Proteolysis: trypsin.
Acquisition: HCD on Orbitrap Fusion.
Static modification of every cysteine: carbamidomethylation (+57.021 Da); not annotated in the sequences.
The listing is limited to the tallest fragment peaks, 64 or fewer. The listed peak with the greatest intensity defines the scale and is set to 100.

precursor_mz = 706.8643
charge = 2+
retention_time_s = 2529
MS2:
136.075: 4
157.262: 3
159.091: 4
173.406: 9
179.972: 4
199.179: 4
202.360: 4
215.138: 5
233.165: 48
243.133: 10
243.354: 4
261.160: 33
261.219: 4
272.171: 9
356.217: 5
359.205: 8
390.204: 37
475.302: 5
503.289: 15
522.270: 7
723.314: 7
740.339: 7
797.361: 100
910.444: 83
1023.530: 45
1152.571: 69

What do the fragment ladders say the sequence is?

Precursor record: m/z 706.8643 | charge 2+ | neutral mass 1411.714 Da.

y series (read from the C-terminus; start 19.018, water plus a proton):
y2 272.171: +253.153 = a gap, perhaps P + R
y3 359.205: +87.034 = S
y4 522.270: +163.065 = Y
y ion 740.339: +218.069 = a gap, perhaps A + M(+15.99), or M + S
y ion 797.361: +57.022 = G
y ion 910.444: +113.083 = L/I
y ion 1023.530: +113.086 = L/I
y ion 1152.571: +129.041 = E
Step from the final y ion to the whole peptide (MH+): 260.15 = a gap, perhaps F + L/I

b ions read from the N-terminal end; the starting point is a proton (1.007):
b2 261.160: +260.153 = a gap, perhaps F + L/I
b3 390.204: +129.044 = E
b4 503.289: +113.085 = L/I

Together the steps give <260.153>ELLG<218.069>YS<253.153>, with each open stretch written as its mass. L = Leu or Ile.

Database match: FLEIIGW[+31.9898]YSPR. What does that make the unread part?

260.153: FL, 260.152 by calculation
218.069: W[+31.9898], 218.069 by calculation
253.153: PR, 253.154 by calculation
Total: 1411.714 Da calculated, 1411.714 Da from the precursor.

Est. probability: 90%
Peaks accounted for: Y immonium at 136.075, W immonium at 159.091, internal-LE-CO at 215.138, a2 at 233.165, internal-LE at 243.133, b2 at 261.160, y2 at 272.171, internal-LEI at 356.217, y3 at 359.205, b3 at 390.204, b4 at 503.289, y4 at 522.270, y5-NH3 at 723.314, y5 at 740.339, y6 at 797.361, y7 at 910.444, y8 at 1023.530, y9 at 1152.571